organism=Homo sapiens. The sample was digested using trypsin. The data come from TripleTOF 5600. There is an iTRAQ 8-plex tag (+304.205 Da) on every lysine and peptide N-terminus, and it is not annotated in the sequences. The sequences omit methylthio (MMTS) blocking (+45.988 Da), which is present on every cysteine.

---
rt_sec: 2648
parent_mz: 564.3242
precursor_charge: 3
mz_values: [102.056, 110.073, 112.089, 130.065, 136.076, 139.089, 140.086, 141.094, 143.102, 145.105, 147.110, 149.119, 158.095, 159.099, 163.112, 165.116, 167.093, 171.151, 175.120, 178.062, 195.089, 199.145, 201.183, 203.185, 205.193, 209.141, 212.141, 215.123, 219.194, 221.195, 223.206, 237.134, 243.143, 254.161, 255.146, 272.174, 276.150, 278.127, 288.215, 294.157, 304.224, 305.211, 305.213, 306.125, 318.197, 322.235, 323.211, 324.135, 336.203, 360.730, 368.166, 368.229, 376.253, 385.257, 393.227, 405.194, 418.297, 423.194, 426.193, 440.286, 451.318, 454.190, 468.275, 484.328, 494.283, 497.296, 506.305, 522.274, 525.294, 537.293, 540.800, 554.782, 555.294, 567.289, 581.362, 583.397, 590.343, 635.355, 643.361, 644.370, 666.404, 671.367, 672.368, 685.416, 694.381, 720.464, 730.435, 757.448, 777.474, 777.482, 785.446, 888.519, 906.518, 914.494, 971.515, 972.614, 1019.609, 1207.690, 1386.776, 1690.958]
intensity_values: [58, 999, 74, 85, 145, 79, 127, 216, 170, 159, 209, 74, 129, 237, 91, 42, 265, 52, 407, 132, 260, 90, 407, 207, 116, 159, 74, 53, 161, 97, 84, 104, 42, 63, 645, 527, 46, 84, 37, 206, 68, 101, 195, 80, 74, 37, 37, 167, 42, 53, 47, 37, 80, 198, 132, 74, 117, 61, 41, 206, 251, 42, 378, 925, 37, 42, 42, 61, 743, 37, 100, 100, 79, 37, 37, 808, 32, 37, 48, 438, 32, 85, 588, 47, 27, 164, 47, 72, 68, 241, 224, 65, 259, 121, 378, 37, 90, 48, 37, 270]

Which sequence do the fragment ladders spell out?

Neutral mass 1689.951 Da (precursor m/z 564.3242, 3+).

y fragments, read from the C-terminus, starting with one water and one proton (19.018):
y1 175.120: +156.102 = R
y2 272.174: +97.054 = P
y3 385.257: +113.083 = L/I
y4 484.328: +99.071 = V
y5 583.397: +99.069 = V
y6 720.464: +137.067 = H
y7 777.474: +57.010 = G
y8 906.518: +129.044 = E
y9 1019.609: +113.091 = L/I
Whole peptide (MH+) minus the last y ion: 671.35 = residues left unassigned

b series, read from the N-terminus, beginning at a proton (1.007):
b1 468.275: +467.268 = Y with the terminal +304.21
b2 525.294: +57.019 = G
b3 672.368: +147.074 = F
b4 785.446: +113.078 = L/I
b5 914.494: +129.048 = E
b6 971.515: +57.021 = G

For the matched peptide, YGFIEGHVVIPR, the calculated mass is 1689.951 Da. The steps do not tell L from I, so the letters chosen there are not shown by the ladders.

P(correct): 99%
Fragment ions: 175.120 [y1] | 272.174 [y2] | 385.257 [y3] | 484.328 [y4] | 583.397 [y5] | 720.464 [y6] | 360.730 [y6++] | 777.474 [y7] | 906.518 [y8] | 1019.609 [y9] | 468.275 [b1] | 525.294 [b2] | 672.368 [b3] | 785.446 [b4] | 914.494 [b5] | 971.515 [b6] | 554.782 [b7++] | 158.095 [y1-NH3] | 254.161 [y2-H2O] | 255.146 [y2-NH3] | 368.229 [y3-NH3] | 888.519 [y8-H2O] | 440.286 [a1] | 497.296 [a2] | 644.370 [a3] | 1690.958 [prec] | 167.093 [internal GH-CO] | 171.151 [internal VV-CO] | 195.089 [internal GH] | 199.145 [internal VV] | 209.141 [internal HV-CO] | 237.134 [internal HV] | 294.157 [internal GHV] | 336.203 [internal HVV] | 393.227 [internal GHVV] | 102.056 [imm E] | 110.073 [imm H] | 136.076 [imm Y] | 305.213 [tag ion]